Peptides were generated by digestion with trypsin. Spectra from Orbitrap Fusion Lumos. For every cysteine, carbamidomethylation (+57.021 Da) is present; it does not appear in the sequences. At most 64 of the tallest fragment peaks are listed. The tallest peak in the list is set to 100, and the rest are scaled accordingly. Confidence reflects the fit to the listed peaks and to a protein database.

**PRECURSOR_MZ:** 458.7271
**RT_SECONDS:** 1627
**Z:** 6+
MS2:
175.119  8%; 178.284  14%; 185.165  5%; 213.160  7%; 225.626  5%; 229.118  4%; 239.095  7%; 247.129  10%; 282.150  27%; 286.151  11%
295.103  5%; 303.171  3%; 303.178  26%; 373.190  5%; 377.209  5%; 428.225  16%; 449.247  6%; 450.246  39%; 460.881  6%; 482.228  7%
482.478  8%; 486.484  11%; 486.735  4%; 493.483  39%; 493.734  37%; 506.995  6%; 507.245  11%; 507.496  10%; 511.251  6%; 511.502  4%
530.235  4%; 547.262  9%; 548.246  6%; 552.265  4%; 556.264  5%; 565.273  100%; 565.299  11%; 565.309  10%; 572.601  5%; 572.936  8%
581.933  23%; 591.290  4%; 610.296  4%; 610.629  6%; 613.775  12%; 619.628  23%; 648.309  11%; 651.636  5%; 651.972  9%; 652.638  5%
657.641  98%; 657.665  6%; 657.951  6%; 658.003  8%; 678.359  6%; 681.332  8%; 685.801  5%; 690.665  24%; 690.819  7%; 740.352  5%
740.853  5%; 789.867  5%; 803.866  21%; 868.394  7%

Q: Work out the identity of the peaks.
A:
175.119	y(1)+ +R
303.178	y(2)+ +Q
450.246	y(3)+ +F
225.626	y(3)++
565.273	y(4)+ +D
678.359	y(5)+ +L
428.225	b(4)+
591.290	b(5)+ +Y
648.309	b(6)+ +G
868.394	b(8)+ +GY
556.264	b(10)++ +KD
613.775	b(11)++ +D
685.801	b(13)++ +SG
803.866	b(15)++ +VH
581.933	b(16)+++ +H
619.628	b(17)+++ +L
657.641	b(18)+++ +N
690.665	b(19)+++ +V
286.151	y(2)-NH3+
547.262	y(4)-H2O+
548.246	y(4)-NH3+
185.165	VL-CO internal
213.160	VL internal
229.118	LD internal

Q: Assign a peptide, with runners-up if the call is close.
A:
1. VRGDYGGYKDDSGVHHLNVLDFQR | 0.99